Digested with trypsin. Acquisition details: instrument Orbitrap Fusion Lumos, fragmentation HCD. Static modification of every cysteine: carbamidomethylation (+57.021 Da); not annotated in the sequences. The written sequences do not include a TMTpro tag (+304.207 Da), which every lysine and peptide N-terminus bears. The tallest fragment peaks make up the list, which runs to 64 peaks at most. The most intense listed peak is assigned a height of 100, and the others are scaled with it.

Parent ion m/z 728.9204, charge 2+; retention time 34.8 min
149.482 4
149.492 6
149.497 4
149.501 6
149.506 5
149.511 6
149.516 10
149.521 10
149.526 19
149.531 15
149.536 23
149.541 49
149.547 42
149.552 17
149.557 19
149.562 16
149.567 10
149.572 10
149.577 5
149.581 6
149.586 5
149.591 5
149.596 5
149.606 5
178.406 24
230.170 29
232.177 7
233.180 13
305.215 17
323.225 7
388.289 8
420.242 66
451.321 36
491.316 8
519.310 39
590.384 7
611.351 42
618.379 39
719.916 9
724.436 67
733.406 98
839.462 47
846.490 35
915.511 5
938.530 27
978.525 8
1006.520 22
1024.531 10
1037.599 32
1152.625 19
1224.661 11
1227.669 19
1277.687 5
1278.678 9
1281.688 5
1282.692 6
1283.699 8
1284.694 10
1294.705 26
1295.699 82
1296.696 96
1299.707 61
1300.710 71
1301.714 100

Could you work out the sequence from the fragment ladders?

The neutral mass is 1455.826 Da for the 2+ precursor at m/z 728.9204.

y ladder, starting at 19.018 for water plus a proton, read from the C-terminus:
y1 451.321: +432.303 = K(+304.21)
y2 611.351: +160.030 = C(+57.02)
y3 724.436: +113.085 = L/I
y4 839.462: +115.026 = D
y5 938.530: +99.068 = V
y6 1037.599: +99.069 = V
Whole peptide (MH+) minus the last y ion: 419.23 = D with the terminal +304.21

For the b series, read from the N-terminus and start from a proton (1.007):
b1 420.242: +419.235 = D with the terminal +304.21
b2 519.310: +99.068 = V
b3 618.379: +99.069 = V
b4 733.406: +115.027 = D
b5 846.490: +113.084 = L/I
b6 1006.520: +160.030 = C(+57.02)
What is left from the last b ion to MH+ less water: 432.30 = K(+304.21)

The sequence assigned to this spectrum is DVVDLCK, and its computed mass is 1455.825 Da. The steps do not tell L from I, so the letters chosen there are not shown by the ladders.

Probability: 99%
Matched peaks:
305.215	cleaved tag
420.242	b1
451.321	y1
491.316	a2
519.310	b2
590.384	a3
611.351	y2
618.379	b3
719.916	p-18^2
724.436	y3
733.406	b4
839.462	y4
846.490	b5
938.530	y5
978.525	a6
1006.520	b6
1037.599	y6